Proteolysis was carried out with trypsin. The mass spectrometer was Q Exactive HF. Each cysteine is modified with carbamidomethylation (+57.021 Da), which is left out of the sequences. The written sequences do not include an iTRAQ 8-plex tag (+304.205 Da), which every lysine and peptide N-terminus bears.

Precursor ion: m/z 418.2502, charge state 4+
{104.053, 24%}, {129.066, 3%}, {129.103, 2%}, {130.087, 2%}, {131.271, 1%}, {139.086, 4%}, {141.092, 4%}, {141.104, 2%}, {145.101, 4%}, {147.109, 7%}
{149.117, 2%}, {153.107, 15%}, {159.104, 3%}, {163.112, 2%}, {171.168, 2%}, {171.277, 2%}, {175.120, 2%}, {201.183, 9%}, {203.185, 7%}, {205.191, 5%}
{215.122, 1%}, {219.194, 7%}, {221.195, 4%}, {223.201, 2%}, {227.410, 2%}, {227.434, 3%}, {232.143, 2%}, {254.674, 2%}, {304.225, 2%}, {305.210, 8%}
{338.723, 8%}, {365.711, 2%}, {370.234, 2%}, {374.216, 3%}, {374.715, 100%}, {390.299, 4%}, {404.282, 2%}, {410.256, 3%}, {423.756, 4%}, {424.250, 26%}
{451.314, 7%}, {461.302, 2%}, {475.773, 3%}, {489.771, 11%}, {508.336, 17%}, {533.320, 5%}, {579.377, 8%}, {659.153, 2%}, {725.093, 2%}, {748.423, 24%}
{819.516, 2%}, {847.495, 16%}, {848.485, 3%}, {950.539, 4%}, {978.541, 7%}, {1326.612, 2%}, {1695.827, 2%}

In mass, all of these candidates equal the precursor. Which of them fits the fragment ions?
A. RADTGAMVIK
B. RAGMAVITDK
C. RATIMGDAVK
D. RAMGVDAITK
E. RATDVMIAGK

E
The matched b and y ions number 3 for A, 1 for B, 1 for C, 1 for D and 10 for E.

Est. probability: 0.99
Peak labels:
- 104.053: imm M
- 129.066: internal AG
- 254.674: y2++
- 305.210: whole tag
- 365.711: b4-H2O++
- 374.715: b4++
- 424.250: b5++
- 451.314: y1
- 489.771: b6++
- 508.336: y2
- 579.377: y3
- 748.423: b4
- 847.495: b5
- 950.539: a6
- 978.541: b6